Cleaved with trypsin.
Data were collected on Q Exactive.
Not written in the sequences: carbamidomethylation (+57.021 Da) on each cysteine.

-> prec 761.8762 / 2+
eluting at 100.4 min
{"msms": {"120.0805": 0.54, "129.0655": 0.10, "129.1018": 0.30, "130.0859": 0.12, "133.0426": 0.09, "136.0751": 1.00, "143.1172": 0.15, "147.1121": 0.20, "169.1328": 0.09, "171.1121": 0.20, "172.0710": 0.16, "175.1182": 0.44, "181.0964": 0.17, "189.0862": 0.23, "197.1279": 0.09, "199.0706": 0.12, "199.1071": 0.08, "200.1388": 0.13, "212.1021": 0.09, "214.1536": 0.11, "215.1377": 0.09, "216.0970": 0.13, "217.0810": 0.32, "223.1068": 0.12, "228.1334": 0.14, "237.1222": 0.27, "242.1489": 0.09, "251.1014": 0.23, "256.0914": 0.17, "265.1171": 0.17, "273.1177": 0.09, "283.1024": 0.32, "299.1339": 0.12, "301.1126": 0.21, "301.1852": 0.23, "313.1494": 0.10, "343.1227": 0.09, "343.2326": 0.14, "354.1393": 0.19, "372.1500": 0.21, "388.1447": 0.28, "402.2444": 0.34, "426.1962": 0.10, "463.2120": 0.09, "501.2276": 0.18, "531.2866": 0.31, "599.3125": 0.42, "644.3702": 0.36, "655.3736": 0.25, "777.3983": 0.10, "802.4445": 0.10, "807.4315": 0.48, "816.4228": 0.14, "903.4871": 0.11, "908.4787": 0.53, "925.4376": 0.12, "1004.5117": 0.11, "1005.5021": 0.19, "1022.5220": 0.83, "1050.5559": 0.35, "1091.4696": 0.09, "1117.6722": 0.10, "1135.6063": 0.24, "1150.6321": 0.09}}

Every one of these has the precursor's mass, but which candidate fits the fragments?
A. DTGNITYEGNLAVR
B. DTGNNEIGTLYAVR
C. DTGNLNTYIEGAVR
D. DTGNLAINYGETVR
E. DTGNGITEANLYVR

C; DTGNLNTYIEGAVR.

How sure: 99%
What each peak is: 136.0751 imm Y; 1022.5220 y9; 908.4787 y8; 807.4315 y7; 175.1182 y1; 644.3702 y6; 402.2444 y4; 217.0810 b2; 531.2866 y5; 388.1447 b4; 237.1222 int. TY-CO; 1135.6063 y10; 189.0862 a2; 171.1121 int. AV; 1005.5021 y9-NH3; 501.2276 b5; 265.1171 int. TY; 256.0914 b3-H2O; 172.0710 int. GN; 143.1172 int. AV-CO; 228.1334 int. NL; 200.1388 int. NL-CO; 216.0970 int. NT; 199.0706 b2-H2O; 1004.5117 y9-H2O; 129.0655 int. GA; 273.1177 int. TGN
Likely co-fragmented peptide: EGNAVFTFPNTPVK/2 at m/z 760.89, with 147.1121 y1; 301.1126 b3; 343.2326 y3; 372.1500 b4; 655.3736 y6; 802.4445 y7; 903.4871 y8; 1050.5559 y9